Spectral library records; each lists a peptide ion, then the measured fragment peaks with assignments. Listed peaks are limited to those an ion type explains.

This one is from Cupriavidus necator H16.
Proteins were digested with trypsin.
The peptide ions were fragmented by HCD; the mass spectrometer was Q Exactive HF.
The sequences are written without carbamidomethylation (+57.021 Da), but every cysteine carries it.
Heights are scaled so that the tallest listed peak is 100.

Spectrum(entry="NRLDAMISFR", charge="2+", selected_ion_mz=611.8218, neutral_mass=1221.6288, mz=np.array([86.097,120.081,158.093,173.129,175.119,201.124,254.125,499.263,603.309,701.344,724.381,814.425,839.407,952.492]), rel_int=np.array([100,15,6,9,26,8,10,13,22,6,15,6,7,9]), annotation=["imm(L/I)","imm(F)","y1-NH3+","internal IS-CO","y1+","internal IS","b2-NH3+","b4+","p-NH3++","b6+","y6+","b7+","y7+","y8+"])
ID confidence: very strong

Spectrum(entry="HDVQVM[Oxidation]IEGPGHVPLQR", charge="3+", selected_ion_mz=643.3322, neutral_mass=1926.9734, mz=np.array([175.119,200.139,228.134,253.093,290.149,334.151,352.161,363.665,375.224,452.261,480.220,480.772,513.314,579.288,612.383,621.999,637.330,637.662,658.807,726.324,749.443,806.461,838.453,903.516,960.538,968.448,1025.471,1089.579]), rel_int=np.array([13,12,9,55,17,7,14,18,10,17,14,32,100,23,28,47,8,12,20,21,12,14,10,22,37,11,8,19]), annotation=["y1+","internal VQ-CO","internal VQ","b2+","b5++","b3-H2O+","b3+","b6++","y6++","y8++","b4+","y9++","y4+","b5+","y5+","p-CH4SO+++","p-H2O+++","p-NH3+++","b12++","b6+","y6+","y7+","y15++","y8+","y9+","b8+","b9+","y10+"])
ID confidence: very strong

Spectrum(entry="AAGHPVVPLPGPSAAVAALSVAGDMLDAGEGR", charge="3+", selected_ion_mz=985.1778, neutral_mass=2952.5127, mz=np.array([232.140,339.166,418.204,481.241,489.242,604.269,617.341,626.352,632.352,661.865,711.399,717.353,746.917,782.437,838.978,839.480,842.489,848.394,873.491,963.417,996.563,1020.442,1091.479,1190.549,1277.580,1390.666,1421.792,1461.701,1532.736]), rel_int=np.array([16,18,14,15,32,21,18,14,21,42,33,11,43,44,10,12,42,21,14,19,8,100,93,28,47,17,9,11,10]), annotation=["y2+","internal PGPS","y4+","internal PGPSAA","y5+","y6+","b14-H2O++","b14++","b7+","b15++","b16++","y7+","b17++","b18++","b19++","b19++ isotope","b9+","y8+","b20-H2O++","y9+","b11+","y10+","y11+","y12+","y13+","y14+","b16+","y15+","y16+"])
ID confidence: very strong

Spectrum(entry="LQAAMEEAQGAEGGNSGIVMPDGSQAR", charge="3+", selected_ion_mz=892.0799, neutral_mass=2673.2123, mz=np.array([242.150,313.187,365.678,384.224,431.198,515.267,518.268,633.295,644.309,730.348,773.348,844.387,861.388,955.425,960.457,972.448,1029.463,1073.543,1100.505,1130.563,1217.597,1229.548,1445.682,1584.668,1601.682]), rel_int=np.array([12,8,19,7,7,4,24,6,5,100,10,8,51,3,65,12,4,7,7,14,7,6,3,5,5]), annotation=["b2+","b3+","y7++","b4+","y8++","b5+","y5+","y6+","b6+","y7+","b7+","b8+","y8+","b9-NH3+","y9+","b9+","b10+","y10+","b11+","y11+","y12+","b12+","y15+","b17-NH3+","b17+"])
ID confidence: very strong

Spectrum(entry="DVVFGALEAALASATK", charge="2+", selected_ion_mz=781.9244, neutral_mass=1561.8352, mz=np.array([120.081,147.113,187.108,205.097,215.103,219.150,247.144,248.161,276.134,314.171,319.198,389.218,406.230,477.267,490.267,518.262,561.303,589.297,590.350,661.388,732.425,843.455,861.468,974.552,1045.589,1102.611,1249.680,1348.750]), rel_int=np.array([22,6,50,6,100,13,7,7,11,51,6,4,20,18,4,7,5,10,17,19,31,4,42,39,14,62,49,7]), annotation=["imm(F)","y1+","a2+","internal FG","b2+","internal VF-CO","internal VF","y2+","internal FGA","b3+","y3+","internal FGAL","y4+","y5+","a5+","b5+","a6+","b6+","y6+","y7+","y8+","y9-H2O+","y9+","y10+","y11+","y12+","y13+","y14+"])
ID confidence: very strong